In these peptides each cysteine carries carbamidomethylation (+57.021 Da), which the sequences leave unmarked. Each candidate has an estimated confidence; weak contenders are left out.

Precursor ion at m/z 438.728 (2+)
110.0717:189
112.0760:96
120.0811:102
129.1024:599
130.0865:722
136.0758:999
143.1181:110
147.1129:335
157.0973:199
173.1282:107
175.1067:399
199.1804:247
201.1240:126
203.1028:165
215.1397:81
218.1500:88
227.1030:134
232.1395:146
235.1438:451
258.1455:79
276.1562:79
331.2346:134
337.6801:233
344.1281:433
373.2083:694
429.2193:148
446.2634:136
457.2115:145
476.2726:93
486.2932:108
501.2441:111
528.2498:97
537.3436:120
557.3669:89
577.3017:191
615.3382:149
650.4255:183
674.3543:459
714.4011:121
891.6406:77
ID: TTPMDIAK, 0.99
Elemental formula: C37H65N9O13S
Calculated monoisotopic mass: 875.4423 Da
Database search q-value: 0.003
From protein: Threonine--tRNA ligase, cytoplasmic (THS1, P04801)
Protein's organism: Saccharomyces cerevisiae
Precursor neutral mass: 875.441 Da
Termini: one end was not made by the enzyme
Order not shown by the fragments: none
Peak labels: 147.1129 y(1) | 218.1500 y(2) | 331.2346 y(3) | 446.2634 y(4) | 577.3017 y(5) | 674.3543 y(6) | 337.6801 y(6)^2 | 203.1028 b(2) | 129.1024 y(1)-H2O | 130.0865 y(1)-NH3 | 201.1240 y(2)-NH3 | 175.1067 a(2) | 344.1281 int. PMD | 457.2115 int. PMDI | 528.2498 int. PMDIA

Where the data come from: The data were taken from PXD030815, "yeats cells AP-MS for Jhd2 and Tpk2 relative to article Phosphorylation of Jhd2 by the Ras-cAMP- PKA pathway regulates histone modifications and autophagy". The sample is from Saccharomyces cerevisiae. Conditions of this sample: material: affinity-purified protein complexes from cell lysate; medium: YPD rich medium; time: grown to OD600 1.0; extract: anti-FLAG or IgG bead affinity purification, on-bead trypsin digest. Protein cleavage by trypsin. Fragment spectra were generated by HCD and measured on Q Exactive HF.